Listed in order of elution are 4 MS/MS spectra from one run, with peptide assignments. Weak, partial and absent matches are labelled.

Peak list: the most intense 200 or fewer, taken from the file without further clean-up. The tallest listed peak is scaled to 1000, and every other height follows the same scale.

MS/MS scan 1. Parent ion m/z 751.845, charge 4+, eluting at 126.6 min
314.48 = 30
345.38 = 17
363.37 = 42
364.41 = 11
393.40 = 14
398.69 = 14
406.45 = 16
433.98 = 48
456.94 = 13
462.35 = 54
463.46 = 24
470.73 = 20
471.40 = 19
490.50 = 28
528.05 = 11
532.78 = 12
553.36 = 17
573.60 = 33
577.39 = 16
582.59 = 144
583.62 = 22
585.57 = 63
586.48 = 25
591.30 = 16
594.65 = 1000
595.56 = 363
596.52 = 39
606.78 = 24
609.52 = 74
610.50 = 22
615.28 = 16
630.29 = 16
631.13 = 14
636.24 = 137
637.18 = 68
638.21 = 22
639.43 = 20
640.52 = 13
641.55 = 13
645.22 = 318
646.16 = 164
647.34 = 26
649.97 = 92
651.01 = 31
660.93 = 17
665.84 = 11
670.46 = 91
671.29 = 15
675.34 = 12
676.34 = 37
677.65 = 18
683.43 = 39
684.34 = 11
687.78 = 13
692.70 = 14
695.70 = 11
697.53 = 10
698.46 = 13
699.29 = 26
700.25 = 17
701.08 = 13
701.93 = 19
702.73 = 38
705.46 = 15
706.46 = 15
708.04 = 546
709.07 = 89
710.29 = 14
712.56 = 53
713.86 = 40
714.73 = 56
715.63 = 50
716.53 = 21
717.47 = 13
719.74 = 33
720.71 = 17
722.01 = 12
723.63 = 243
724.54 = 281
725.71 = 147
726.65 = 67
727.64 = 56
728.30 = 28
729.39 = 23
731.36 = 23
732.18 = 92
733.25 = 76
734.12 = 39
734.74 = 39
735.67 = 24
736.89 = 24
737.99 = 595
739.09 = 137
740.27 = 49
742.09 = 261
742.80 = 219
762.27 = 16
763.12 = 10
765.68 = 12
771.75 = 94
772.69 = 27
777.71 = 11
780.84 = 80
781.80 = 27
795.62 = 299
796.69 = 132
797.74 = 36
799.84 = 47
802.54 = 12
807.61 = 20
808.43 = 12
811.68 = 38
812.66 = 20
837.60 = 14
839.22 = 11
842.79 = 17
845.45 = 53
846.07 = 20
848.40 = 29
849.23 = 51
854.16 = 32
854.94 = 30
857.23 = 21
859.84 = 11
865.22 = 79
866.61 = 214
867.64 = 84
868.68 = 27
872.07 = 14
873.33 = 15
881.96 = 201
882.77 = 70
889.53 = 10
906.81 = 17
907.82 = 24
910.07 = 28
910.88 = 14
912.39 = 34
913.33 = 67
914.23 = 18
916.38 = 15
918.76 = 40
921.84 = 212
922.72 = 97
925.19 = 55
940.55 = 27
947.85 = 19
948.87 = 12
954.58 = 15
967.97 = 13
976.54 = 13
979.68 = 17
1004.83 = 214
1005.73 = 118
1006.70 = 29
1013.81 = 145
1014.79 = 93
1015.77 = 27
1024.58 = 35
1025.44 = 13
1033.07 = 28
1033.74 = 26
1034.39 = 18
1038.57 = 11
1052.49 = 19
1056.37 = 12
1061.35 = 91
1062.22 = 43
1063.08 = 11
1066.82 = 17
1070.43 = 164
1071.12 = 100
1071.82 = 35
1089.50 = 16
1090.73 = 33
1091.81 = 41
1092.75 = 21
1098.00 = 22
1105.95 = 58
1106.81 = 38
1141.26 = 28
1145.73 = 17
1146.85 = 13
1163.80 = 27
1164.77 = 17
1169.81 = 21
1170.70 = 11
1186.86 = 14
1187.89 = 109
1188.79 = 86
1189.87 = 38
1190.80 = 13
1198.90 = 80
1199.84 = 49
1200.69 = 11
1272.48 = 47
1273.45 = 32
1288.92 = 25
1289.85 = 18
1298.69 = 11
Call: SHC[Propionamide]IAEVENDEM[Oxidation]PADLPSLAADFVESK
Estimated confidence: 65%
Ions assigned: 363.37 y(3) | 462.35 y(4) | 609.52 y(5) | 724.54 y(6) | 795.62 y(7) | 866.61 y(8) | 1163.80 y(11) | 582.59 y(11)++ | 732.18 y(14)++ | 712.56 b(6) | 940.55 b(8) | 649.97 b(11)++ | 921.84 b(16)++ | 1013.81 b(18)++ | 1070.43 b(19)++ | 1198.90 b(22)++ | 1004.83 b(18)-H2O++ | 1061.35 b(19)-H2O++ | 723.63 b(12)++ or y(14)-NH3++ | 771.75 y(15)-H2O++ or b(13)++ | 364.41 y(3) 13C | 610.50 y(5) 13C | 725.71 y(6) 13C | 796.69 y(7) 13C | 867.64 y(8) 13C | 1164.77 y(11) 13C

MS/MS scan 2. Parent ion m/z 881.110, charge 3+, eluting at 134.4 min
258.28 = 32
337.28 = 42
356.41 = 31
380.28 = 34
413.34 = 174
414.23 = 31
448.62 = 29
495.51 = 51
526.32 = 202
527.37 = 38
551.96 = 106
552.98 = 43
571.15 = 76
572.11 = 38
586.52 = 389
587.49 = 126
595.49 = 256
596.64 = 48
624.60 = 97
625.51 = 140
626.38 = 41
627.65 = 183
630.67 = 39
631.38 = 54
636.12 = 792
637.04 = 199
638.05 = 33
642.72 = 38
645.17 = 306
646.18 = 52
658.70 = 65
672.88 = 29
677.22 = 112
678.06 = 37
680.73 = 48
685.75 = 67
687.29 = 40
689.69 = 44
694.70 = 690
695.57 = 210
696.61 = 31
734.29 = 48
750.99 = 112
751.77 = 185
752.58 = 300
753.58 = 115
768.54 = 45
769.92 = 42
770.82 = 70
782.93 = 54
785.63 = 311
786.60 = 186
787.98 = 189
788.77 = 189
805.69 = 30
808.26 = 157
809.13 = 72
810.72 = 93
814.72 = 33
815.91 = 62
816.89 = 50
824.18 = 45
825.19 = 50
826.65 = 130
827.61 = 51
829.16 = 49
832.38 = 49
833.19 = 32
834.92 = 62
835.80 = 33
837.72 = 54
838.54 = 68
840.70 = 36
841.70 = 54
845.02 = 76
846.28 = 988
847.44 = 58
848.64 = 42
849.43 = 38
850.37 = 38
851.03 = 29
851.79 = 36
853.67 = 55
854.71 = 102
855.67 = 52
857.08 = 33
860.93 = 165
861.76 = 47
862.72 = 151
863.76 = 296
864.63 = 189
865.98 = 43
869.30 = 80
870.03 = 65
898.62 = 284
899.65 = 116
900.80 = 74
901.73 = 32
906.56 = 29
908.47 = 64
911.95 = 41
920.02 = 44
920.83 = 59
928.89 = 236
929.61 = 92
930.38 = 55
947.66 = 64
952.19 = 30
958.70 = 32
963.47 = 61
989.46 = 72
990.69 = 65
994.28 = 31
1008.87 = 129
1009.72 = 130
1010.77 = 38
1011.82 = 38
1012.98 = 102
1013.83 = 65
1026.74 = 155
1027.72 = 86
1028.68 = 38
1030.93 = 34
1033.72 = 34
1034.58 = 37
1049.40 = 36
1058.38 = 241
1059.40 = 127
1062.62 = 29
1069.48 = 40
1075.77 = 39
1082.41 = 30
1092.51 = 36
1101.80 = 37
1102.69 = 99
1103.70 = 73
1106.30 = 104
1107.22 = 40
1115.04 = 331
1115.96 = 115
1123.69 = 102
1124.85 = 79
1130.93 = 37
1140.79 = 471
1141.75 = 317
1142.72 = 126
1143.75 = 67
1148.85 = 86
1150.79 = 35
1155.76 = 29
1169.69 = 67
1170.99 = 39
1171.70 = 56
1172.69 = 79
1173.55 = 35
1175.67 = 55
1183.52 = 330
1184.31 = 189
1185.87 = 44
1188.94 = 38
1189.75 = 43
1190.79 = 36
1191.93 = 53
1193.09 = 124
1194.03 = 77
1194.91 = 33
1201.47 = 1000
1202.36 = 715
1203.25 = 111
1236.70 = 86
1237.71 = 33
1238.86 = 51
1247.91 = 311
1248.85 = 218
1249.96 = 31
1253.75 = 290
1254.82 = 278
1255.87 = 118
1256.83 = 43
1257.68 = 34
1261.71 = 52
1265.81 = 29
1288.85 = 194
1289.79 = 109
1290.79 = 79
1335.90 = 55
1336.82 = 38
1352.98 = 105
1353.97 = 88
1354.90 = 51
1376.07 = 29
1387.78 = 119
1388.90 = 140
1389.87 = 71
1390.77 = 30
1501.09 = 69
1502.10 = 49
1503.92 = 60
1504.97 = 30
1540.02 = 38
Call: IDPN[Deamidated]M[Oxidation]KAGATSEGVLANFFNSLLSK
Estimated confidence: 25%
Alternative assignments: IDPNM[Oxidation]KAGATSEGVLAN[Deamidated]FFNSLLSK, 15%; IDPNM[Oxidation]KAGATSEGVLANFFN[Deamidated]SLLSK, 5%
Ions assigned (top candidate): 808.26 y(7) | 1069.48 y(9) | 1140.79 y(10) | 1253.75 y(11) | 627.65 y(11)++ | 677.22 y(12)++ | 645.17 b(13)++ | 694.70 b(14)++ | 751.77 b(15)++ | 1247.91 b(24)++ | 1236.70 y(11)-NH3 | 809.13 y(7) 13C | 1141.75 y(10) 13C | 1237.71 y(11)-NH3 13C | 1254.82 y(11) 13C

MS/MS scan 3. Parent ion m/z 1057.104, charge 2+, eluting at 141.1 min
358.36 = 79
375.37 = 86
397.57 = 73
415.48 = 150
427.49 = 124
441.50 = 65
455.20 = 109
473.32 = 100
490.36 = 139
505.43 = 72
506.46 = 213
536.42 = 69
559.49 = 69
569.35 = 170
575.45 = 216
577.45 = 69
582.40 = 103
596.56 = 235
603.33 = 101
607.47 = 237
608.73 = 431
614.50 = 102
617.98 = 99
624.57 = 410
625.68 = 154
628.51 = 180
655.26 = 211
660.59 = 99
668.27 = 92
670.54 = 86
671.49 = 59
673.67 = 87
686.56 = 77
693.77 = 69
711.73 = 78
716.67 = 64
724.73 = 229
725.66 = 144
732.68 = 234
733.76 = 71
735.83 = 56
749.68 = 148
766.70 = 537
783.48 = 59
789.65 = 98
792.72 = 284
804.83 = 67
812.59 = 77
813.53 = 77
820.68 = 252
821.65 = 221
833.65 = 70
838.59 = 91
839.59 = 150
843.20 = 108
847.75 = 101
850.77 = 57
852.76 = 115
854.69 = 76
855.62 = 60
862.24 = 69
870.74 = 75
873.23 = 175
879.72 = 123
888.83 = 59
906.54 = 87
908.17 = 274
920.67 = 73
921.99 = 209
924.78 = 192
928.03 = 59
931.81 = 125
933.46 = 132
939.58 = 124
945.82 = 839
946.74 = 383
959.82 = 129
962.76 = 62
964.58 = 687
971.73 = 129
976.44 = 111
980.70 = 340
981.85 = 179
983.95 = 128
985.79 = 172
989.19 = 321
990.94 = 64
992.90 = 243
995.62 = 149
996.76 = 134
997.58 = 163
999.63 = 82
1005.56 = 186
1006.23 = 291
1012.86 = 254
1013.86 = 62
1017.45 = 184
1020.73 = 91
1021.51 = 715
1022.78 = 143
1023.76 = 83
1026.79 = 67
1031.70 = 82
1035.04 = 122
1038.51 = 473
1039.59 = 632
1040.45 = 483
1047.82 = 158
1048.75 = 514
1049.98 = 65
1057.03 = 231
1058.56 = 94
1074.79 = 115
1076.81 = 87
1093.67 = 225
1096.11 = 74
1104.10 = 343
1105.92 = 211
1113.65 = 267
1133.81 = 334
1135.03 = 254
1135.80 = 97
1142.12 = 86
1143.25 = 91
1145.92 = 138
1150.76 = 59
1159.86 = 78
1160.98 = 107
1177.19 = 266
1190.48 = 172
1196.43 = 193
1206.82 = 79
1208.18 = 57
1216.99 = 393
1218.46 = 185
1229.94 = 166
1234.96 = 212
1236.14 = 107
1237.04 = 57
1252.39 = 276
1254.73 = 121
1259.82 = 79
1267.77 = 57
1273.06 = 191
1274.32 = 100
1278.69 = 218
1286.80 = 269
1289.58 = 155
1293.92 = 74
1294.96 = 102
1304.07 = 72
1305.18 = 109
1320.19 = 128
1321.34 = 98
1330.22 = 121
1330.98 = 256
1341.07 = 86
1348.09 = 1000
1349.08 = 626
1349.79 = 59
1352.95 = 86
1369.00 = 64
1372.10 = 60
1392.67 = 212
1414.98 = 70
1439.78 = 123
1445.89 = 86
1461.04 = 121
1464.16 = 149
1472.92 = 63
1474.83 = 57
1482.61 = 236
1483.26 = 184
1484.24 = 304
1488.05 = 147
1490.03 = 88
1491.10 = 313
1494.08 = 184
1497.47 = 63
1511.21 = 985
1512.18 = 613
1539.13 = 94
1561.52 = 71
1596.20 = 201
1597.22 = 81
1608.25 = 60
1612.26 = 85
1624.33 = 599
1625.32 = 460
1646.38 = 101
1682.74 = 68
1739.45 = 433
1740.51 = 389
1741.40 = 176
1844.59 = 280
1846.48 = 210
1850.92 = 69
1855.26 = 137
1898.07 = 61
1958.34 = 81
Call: RLPSGLPVSLLTLYLDNNK
Estimated confidence: 99%
Bonds covered: 9 of 18; From protein: Lumican (LUM, P51884); Protein's organism: Homo sapiens; Termini: one end was not made by the enzyme; Order taken from the database: R1-L6, P7-V8, S9-L10, N17-K19
Ions assigned: 375.37 y(3) | 490.36 y(4) | 766.70 y(6) | 879.72 y(7) | 980.70 y(8) | 1093.67 y(9) | 1293.92 y(11) | 1490.03 y(13) | 624.57 b(6) | 820.68 b(8) | 1020.73 b(10) | 1133.81 b(11) | 1234.96 b(12) | 1348.09 b(13) | 1511.21 b(14) | 1624.33 b(15) | 1739.45 b(16) | 358.36 y(3)-NH3 | 962.76 y(8)-H2O | 607.47 b(6)-NH3 | 1216.99 b(12)-H2O | 1330.98 b(13)-NH3 | 1494.08 b(14)-NH3 | 596.56 a(6) | 693.77 a(7) | 792.72 a(8) | 625.68 b(6) 13C | 981.85 y(8) 13C | 1236.14 b(12) 13C | 1349.08 b(13) 13C | 1512.18 b(14) 13C | 1625.32 b(15) 13C | 1740.51 b(16) 13C

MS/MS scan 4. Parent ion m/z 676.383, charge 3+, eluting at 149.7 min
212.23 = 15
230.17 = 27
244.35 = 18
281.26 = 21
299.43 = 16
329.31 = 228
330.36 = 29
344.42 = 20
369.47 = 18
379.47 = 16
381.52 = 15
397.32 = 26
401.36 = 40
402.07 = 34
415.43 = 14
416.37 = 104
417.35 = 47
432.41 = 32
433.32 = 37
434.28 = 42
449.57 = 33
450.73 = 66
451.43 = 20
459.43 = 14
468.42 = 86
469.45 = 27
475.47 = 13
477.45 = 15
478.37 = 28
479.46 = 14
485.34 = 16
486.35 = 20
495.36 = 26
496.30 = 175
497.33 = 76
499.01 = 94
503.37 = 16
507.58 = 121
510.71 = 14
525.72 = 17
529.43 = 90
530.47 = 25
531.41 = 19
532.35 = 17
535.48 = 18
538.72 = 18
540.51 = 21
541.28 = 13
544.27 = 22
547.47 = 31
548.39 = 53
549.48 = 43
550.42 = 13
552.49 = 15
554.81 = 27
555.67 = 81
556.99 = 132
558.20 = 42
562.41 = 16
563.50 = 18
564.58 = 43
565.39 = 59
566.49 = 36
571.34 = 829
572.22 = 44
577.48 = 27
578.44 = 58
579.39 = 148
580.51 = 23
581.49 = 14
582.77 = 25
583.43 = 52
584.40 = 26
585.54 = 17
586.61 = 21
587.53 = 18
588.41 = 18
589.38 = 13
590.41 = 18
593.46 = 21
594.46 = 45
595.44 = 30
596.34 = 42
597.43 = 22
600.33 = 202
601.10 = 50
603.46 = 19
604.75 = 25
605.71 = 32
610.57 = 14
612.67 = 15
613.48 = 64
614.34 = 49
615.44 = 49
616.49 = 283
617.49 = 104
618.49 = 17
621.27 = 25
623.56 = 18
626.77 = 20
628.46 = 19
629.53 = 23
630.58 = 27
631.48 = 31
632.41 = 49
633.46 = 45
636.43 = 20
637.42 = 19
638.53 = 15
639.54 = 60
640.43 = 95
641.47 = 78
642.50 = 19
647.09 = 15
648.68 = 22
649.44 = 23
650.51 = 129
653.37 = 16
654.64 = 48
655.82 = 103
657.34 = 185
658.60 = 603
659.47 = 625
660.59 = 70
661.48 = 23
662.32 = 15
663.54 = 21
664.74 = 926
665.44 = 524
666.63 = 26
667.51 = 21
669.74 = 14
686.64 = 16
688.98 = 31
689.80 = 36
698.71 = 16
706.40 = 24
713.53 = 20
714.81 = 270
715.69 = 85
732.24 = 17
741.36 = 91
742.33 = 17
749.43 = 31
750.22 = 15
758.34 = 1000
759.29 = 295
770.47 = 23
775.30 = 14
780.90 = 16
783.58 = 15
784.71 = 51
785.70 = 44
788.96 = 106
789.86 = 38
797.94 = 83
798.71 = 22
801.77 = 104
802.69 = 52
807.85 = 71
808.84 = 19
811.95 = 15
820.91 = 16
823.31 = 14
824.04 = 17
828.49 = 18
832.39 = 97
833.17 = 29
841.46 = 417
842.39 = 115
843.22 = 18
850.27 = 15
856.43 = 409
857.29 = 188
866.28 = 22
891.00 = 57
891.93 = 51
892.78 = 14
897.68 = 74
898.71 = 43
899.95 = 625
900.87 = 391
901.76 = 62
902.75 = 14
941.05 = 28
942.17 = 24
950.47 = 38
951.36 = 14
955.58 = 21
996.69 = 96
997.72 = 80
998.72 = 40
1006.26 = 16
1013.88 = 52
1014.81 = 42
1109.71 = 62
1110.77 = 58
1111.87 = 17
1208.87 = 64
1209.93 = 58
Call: QTSPVSAMLVLVK[Carbamidomethyl]SLSGPR
Estimated confidence: 90%
Bonds covered: 11 of 18; From protein: EGF-containing fibulin-like extracellular matrix protein 1 (EFEMP1, Q12805); Protein's organism: Homo sapiens; Order taken from the database: Q1-T2, P4-V5, A7-L9, L11-V12, G17-R19
Ions assigned: 329.31 y(3) | 416.37 y(4) | 529.43 y(5) | 616.49 y(6) | 801.77 y(7) | 1013.88 y(9) | 507.58 y(9)++ | 556.99 y(10)++ | 714.81 y(13)++ | 758.34 y(14)++ | 856.43 y(16)++ | 571.34 y(16)+++ | 899.95 y(17)++ | 230.17 b(2) | 600.33 b(6) | 496.30 b(5)-NH3 | 555.67 b(11)-H2O++ | 996.69 b(10)-H2O or y(9)-NH3 | 497.33 b(5)-NH3 13C | 530.47 y(5) 13C | 617.49 y(6) 13C

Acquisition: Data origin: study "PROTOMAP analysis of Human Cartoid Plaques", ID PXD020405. Sample origin: Homo sapiens. Sample details: material: carotid atherosclerotic plaque tissue; clinical group: carotid atherosclerosis; method: SDS-PAGE in-gel tryptic digest, label-free LC-MS/MS; fraction: gel band 9. Proteolysis: trypsin. Fragmentation technique: CID. The fragment scans are low resolution (about ±0.5 m/z).